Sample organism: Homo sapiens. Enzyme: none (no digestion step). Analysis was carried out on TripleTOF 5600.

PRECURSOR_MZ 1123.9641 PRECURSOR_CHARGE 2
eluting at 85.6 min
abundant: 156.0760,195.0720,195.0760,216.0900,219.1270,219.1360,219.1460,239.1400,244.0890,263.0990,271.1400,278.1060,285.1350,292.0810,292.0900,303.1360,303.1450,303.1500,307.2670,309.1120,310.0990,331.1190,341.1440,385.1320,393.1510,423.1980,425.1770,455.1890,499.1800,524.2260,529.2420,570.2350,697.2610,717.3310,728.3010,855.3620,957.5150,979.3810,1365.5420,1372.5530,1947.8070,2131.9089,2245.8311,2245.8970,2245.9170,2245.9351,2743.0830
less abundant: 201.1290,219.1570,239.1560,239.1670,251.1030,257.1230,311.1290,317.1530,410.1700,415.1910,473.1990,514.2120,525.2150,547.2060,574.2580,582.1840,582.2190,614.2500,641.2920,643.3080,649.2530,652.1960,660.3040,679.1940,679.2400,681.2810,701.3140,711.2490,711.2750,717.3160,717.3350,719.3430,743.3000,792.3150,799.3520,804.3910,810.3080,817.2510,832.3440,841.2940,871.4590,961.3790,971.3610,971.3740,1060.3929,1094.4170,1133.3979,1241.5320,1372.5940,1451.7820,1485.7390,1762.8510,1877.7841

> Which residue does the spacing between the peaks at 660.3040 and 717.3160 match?
Observed 57.0120, residue mass 57.0215, matched to glycine (G).

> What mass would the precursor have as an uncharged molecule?
2245.914 Da [(m/z − 1.00728) × 2].

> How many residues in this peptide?
Its length is 19 residues.

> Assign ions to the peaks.
y1: 156.08
b3-NH3: 310.10
b3-H2O: 309.11
y2: 303.15
y2-H2O: 285.14
b4: 455.19
y11: 1372.55
b7: 728.30
b5-H2O: 524.23
b2-NH3: 195.08
y8-H2O: 961.38
y7: 832.34
y9: 1094.42
b7-NH3: 711.25
y6: 717.32
b6-NH3: 582.22
y5: 660.30
y10: 1241.53

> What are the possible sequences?
#1 NPDQSGEFMFDFDGDEIFH (confidence 0.99)

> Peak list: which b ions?
b4 and b7.